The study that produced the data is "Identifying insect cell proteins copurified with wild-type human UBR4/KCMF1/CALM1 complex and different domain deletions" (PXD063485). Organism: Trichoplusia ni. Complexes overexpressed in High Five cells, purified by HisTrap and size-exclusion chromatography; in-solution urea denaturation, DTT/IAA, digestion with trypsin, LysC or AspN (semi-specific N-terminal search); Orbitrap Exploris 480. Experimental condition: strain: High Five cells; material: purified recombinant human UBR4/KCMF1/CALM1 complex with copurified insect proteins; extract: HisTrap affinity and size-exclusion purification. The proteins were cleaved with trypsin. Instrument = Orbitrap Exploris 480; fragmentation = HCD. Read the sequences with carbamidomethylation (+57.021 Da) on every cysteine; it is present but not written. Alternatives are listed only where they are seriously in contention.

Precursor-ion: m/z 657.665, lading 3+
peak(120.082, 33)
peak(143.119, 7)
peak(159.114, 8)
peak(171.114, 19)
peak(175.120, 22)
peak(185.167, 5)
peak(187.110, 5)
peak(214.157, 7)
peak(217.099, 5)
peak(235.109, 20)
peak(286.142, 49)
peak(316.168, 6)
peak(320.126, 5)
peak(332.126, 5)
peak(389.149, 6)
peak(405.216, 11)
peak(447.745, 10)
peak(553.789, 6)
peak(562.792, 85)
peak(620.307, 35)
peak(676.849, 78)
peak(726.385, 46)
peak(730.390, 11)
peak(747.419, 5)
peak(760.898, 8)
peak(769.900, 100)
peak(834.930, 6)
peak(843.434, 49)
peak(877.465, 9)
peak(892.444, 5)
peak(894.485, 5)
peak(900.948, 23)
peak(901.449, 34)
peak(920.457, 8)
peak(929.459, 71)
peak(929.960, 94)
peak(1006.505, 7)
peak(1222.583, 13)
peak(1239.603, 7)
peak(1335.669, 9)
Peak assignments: 120.082 = imm F, 143.119 = a2+, 159.114 = int. SV-CO, 171.114 = b2+, 175.120 = y1+, 187.110 = int. SV, 217.099 = int. FS-H2O, 235.109 = int. FS, 286.142 = b3+, 320.126 = int. GDF, 447.745 = y7++, 553.789 = y9-H2O++, 562.792 = y9++, 620.307 = y10++, 676.849 = y11++, 726.385 = y12++, 730.390 = y6-NH3+, 747.419 = y6+, 760.898 = y13-H2O++, 769.900 = y13++, 843.434 = y14++, 877.465 = y7-NH3+, 894.485 = y7+, 900.948 = y15++, 901.449 = y15++ iso1, 920.457 = y16-H2O++, 929.459 = y16++, 929.960 = y16++ iso1, 1006.505 = y8-NH3+, 1222.583 = y10-NH3+, 1239.603 = y10+, 1335.669 = y11-NH3+
Candidates:
- LGDFSVIDTEFSSIRER [99%]
Mods: none; Chemical formula: C86H135N23O30; Intensity explained: 95%; Backbone bonds with an ion: 11 of 16; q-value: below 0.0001; Residues the ladder does not order: T9-E10, S12-E16